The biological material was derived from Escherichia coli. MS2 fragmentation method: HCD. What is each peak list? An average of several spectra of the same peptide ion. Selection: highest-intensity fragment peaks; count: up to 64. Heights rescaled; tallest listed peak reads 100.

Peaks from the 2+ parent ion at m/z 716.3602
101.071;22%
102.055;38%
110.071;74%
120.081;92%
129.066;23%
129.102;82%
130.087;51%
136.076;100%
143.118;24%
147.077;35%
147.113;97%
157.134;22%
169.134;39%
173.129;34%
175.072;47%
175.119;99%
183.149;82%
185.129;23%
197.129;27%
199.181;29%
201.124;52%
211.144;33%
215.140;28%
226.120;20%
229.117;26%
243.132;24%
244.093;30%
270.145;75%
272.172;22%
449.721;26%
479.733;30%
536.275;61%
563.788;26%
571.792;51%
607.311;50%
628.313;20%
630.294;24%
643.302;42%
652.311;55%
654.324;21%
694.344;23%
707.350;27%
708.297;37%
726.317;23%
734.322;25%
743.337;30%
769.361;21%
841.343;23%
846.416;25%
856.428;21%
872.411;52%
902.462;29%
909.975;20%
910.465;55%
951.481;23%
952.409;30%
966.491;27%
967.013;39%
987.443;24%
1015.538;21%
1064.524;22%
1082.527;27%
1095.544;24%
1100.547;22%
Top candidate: SSILDATIFLADK plus a potassium ion in place of a proton (+37.956 Da), site not determined
Chance of being right: 90%
Lower-ranked matches: n/a
Taxon: Escherichia coli
Fragment assignments: imm. F at 120.081; y1-H2O at 129.102; y1-NH3 at 130.087; a2 at 147.077; y1 at 147.113; b2 at 175.072; b3-H2O at 270.145; y10-H2O^2+ at 563.788; parent-H2O^2+ at 707.350; b7-H2O at 708.297; b7 at 726.317